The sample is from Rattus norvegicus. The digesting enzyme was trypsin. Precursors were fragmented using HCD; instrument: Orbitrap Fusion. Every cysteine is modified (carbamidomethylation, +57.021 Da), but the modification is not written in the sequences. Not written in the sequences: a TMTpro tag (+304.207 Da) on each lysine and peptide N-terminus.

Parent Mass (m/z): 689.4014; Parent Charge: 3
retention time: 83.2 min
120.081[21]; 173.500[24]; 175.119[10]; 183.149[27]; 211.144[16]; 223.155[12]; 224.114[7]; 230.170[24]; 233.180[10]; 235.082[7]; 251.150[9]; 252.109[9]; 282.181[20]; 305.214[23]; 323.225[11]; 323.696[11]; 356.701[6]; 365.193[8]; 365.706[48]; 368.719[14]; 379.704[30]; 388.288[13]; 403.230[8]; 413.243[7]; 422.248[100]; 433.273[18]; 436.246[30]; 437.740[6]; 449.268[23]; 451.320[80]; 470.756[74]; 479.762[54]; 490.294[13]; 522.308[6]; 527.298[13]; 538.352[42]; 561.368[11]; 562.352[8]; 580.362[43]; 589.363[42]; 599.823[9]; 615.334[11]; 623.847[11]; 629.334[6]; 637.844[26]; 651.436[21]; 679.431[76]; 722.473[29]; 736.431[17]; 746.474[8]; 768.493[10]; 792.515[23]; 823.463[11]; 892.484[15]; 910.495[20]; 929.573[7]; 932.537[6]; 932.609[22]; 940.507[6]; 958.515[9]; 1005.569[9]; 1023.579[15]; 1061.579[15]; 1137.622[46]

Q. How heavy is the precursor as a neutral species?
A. 2065.182 Da, i.e. (m/z − 1.00728) × 3.

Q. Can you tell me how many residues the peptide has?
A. 13 residues.

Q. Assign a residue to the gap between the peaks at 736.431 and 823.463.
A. gap=87.032; residue=serine (S); residue mass=87.032

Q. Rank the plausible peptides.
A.
#1 QGVFSSLNHIVEK (secure)

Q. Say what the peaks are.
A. imm F = 120.081; intact tag = 305.214; internal LNH = 365.193; b1 = 433.273; y1 = 451.320; b2 = 490.294; y6(2+) = 522.308; a3 = 561.368; y2-H2O = 562.352; y2 = 580.362; b3 = 589.363; b9-NH3(2+) = 629.334; b9(2+) = 637.844; y3 = 679.431; b4 = 736.431; y4 = 792.515; b5 = 823.463; b6-H2O = 892.484; b6 = 910.495; y5 = 929.573; b7-H2O = 1005.569; b7 = 1023.579; b8 = 1137.622

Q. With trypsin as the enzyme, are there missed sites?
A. It has none.

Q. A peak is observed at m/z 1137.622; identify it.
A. The ion b8 gives the peak at m/z 1137.622; it corresponds to the first 8 residues (QGVFSSLN), charge 1+.

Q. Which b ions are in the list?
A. b1, b2, b3, b4, b5, b6, b7, b8 and b9.

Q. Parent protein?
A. Integrator complex subunit 3 (Ints3, D3ZUT9), residues 453 to 465; number of other genes with the same peptide: 1.